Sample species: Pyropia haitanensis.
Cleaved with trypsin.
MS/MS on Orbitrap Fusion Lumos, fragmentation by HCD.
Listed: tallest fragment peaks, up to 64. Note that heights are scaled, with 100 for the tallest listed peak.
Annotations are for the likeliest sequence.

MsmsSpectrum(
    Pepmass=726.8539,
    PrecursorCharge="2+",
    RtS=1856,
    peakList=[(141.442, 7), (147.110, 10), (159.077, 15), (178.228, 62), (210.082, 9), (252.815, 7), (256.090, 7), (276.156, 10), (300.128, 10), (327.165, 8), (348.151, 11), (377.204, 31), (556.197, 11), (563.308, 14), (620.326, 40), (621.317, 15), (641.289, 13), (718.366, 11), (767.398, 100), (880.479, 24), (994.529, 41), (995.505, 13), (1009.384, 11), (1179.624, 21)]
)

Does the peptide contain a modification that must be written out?
No, nothing to report.

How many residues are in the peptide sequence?
14 residues long.

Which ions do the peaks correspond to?
y1 (147.110), y2 (276.156), y3 (377.204), y5 (563.308), y6 (620.326), y7 (767.398), y8 (880.479), y9 (994.529), b2 (159.077), b3-H2O (256.090), b6-NH3 (556.197)

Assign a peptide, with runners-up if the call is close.
TGDGQNIFGSVTEK (prob. 99%)

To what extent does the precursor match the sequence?
m/z calculated: 726.8519. Resulting error: +2.8 ppm.

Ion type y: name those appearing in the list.
y1, y2, y3, y5, y6, y7, y8 and y9.

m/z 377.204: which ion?
m/z 377.204, ion y3, the last 3 residues (TEK), charge 1+.

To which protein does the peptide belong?
Large ribosomal subunit protein bL9c (rpl9, M9PR02), residues 89 to 102.